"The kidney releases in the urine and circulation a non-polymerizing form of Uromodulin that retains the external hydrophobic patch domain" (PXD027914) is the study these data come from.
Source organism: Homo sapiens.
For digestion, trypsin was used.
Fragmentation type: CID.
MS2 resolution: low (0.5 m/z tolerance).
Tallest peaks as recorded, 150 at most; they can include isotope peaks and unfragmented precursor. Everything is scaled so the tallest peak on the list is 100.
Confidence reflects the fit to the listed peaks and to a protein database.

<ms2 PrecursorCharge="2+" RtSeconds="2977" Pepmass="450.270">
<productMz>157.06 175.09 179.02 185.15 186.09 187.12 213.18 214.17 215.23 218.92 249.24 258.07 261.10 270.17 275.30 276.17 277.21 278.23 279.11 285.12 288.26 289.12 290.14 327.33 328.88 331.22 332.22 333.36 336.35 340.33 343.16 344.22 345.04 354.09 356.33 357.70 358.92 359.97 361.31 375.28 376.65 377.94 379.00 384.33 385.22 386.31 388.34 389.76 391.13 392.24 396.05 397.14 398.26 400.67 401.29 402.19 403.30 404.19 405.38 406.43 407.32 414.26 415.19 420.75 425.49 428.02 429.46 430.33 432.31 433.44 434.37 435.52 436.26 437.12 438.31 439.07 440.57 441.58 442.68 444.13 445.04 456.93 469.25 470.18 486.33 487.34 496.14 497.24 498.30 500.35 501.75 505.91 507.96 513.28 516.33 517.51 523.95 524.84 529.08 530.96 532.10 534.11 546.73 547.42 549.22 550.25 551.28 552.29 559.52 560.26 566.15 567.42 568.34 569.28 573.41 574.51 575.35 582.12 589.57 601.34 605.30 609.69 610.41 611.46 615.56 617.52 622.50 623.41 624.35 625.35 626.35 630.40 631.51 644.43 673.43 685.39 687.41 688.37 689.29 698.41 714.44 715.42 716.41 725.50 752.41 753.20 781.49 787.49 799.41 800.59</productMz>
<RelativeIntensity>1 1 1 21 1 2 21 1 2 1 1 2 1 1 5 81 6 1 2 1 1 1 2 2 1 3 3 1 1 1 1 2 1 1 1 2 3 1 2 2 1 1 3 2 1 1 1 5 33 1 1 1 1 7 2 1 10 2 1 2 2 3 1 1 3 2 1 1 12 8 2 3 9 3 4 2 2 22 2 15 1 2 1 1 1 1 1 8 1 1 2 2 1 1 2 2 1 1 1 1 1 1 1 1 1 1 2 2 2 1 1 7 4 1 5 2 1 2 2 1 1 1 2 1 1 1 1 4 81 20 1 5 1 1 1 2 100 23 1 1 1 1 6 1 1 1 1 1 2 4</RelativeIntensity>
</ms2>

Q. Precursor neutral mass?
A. Using (m/z − 1.00728) × 2, the mass is 898.525 Da.

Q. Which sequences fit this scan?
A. VLGGGILDR
P(correct): 99%

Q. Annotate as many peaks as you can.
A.
290.14: y2
403.30: y3
516.33: y4
573.41: y5
630.40: y6
687.41: y7
800.59: y8
213.18: b2
384.33: b5
497.24: b6
610.41: b7
185.15: a2
441.58: p-H2O^2
385.22: b5 isotope
404.19: y3 isotope
574.51: y5 isotope
631.51: y6 isotope
688.37: y7 isotope

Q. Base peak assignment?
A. That's y7 at m/z 687.41, in other words the last 7 residues (GGGILDR), charge 1+.